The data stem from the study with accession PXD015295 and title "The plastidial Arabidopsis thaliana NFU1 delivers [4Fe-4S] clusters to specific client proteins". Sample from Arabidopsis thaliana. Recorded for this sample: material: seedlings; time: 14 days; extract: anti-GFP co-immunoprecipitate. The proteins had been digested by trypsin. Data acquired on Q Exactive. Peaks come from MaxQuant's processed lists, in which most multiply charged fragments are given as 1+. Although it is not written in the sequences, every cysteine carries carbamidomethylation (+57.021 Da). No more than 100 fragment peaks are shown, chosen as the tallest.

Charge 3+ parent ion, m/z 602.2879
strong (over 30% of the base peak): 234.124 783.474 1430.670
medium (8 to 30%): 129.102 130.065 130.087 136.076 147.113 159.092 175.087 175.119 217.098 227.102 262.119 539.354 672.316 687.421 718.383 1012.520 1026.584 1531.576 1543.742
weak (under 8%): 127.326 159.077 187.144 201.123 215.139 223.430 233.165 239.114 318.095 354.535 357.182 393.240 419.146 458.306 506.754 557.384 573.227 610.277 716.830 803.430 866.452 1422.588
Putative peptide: NFISDDTFFVRDSNK [0.90]
Mods: none; Elemental formula: C80H117N21O27; Precursor mass error: -0.5 ppm; Explained intensity: 37%; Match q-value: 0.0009; Protein: Acetyl-coenzyme A carboxylase carboxyl transferase subunit beta, chloroplastic (accD, P56765); Residues the ladder does not order: N1-F2, D5-T7, V10-N14
Ions assigned: {"234.124": "a2", "1430.670": "y12", "129.102": "y1-H2O", "147.113": "y1", "262.119": "b2", "1012.520": "y8", "718.383": "y6", "1543.742": "y13", "130.087": "y1-NH3", "672.316": "y11 2+", "318.095": "int(SDD)"}